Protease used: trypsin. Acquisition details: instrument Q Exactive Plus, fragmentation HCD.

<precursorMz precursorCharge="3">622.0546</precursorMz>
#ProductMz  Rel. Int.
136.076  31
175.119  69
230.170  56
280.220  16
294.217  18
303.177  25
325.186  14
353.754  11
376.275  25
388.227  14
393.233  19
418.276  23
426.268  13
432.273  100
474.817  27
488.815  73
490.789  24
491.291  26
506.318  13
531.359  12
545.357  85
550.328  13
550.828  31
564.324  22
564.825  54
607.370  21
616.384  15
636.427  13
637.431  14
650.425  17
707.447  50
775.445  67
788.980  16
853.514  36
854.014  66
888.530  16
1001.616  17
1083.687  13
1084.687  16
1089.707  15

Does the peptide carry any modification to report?
Yes, it carries a TMT 6/10/11-plex tag on the N-terminus and a TMT 6/10/11-plex tag on K1.

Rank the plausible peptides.
* [TMT6plex]-K[TMT6plex]FEILPLNYIR (0.99)

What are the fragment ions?
136.076 (Y immonium), 175.119 (y1), 230.170 (cleaved tag), 294.217 (b1 2+), 325.186 (int(PLN)), 388.227 (y6 2+), 432.273 (b3 2+), 488.815 (b4 2+), 545.357 (b5 2+), 616.384 (precursor-NH3 3+), 650.425 (b7 2+), 707.447 (b8 2+), 775.445 (y6), 788.980 (b9 2+), 888.530 (y7), 1001.616 (y8), 1089.707 (b5)

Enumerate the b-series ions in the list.
b1, b3, b4, b5, b7, b8 and b9.